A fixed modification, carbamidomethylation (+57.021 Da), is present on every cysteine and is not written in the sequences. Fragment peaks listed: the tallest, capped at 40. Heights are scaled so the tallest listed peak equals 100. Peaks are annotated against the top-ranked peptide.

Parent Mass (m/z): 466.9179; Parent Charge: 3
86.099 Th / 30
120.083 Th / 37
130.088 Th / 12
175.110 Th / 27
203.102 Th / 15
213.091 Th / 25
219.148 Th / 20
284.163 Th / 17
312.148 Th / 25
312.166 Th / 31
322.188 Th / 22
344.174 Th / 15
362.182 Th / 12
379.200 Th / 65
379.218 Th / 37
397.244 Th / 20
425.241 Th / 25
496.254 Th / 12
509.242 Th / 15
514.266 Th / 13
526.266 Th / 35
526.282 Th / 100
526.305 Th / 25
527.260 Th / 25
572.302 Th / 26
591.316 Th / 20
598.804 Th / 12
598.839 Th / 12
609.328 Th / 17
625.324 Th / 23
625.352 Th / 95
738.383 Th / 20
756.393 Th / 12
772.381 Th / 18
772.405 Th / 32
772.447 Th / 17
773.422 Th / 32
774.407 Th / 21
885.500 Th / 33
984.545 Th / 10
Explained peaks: 322.188 is y2 | 526.282 is y4 | 625.352 is y5 | 772.405 is y6 | 885.500 is y7 | 203.102 is b2 | 774.407 is b7 | 362.182 is y3-NH3 | 509.242 is y4-NH3 | 609.328 is b6-H2O | 756.393 is b7-H2O | 175.110 is a2 | 425.241 is internal PDVI | 86.099 is imm L/I | 120.083 is imm F
Proposed sequence: TTPDVIFVFGFR, probability 90%
Modified residues: none
Formula: C68H99N15O17
Monoisotopic mass: 1397.7343 Da
Mass error: -1.8 ppm
Intensity explained: 47%
From protein: Small ribosomal subunit protein eS24 (RPS24, P62847)
Species: Homo sapiens
Observed mass: 1397.732 Da

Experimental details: Material from Homo sapiens was analysed. Protease used: trypsin. The instrument in this experiment was TripleTOF 5600.